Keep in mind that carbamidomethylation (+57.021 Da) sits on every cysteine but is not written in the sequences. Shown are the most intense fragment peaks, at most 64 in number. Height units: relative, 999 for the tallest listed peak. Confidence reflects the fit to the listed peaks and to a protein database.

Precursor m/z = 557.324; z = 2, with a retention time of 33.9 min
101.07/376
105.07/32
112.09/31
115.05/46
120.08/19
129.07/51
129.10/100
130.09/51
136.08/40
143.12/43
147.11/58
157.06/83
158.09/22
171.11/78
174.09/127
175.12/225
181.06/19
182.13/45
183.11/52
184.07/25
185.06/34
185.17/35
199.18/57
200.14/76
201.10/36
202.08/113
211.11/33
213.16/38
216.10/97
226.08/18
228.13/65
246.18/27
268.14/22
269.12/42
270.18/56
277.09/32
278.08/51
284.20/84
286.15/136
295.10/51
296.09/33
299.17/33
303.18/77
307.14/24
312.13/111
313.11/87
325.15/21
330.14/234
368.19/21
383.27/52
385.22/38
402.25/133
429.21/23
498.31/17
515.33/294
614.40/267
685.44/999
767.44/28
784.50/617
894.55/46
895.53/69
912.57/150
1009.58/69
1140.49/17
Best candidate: NSQVAVLVQR
Estimated probability: 0.99
Modifications: none
Formula: C47H84N16O15
Share of listed intensity explained: 80%
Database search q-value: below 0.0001
Protein match: Uncharacterized protein (HMPREF9195_00840, A0AA87NSV0)
Neutral mass: 1112.633 Da
Annotated peaks: 175.12 (y1) | 303.18 (y2) | 402.25 (y3) | 515.33 (y4) | 614.40 (y5) | 685.44 (y6) | 784.50 (y7) | 912.57 (y8) | 202.08 (b2) | 330.14 (b3) | 429.21 (b4) | 158.09 (y1-NH3) | 286.15 (y2-NH3) | 385.22 (y3-NH3) | 498.31 (y4-NH3) | 895.53 (y8-NH3) | 184.07 (b2-H2O) | 185.06 (b2-NH3) | 312.13 (b3-H2O) | 313.11 (b3-NH3) | 174.09 (a2) | 143.12 (internal VA-CO) | 171.11 (internal VA) | 185.17 (internal VL-CO) | 200.14 (internal QV-CO) | 213.16 (internal VL) | 216.10 (internal SQ) | 228.13 (internal QV) | 270.18 (internal VAV) | 284.20 (internal AVL) | 299.17 (internal QVA) | 383.27 (internal VAVL) | 101.07 (Imm-Q) | 112.09 (Imm-R-NH3)

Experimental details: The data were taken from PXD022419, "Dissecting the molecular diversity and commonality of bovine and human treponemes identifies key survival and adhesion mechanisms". Sample details: material: cell pellet. Digest: trypsin. Mass spectrometer: Q Exactive.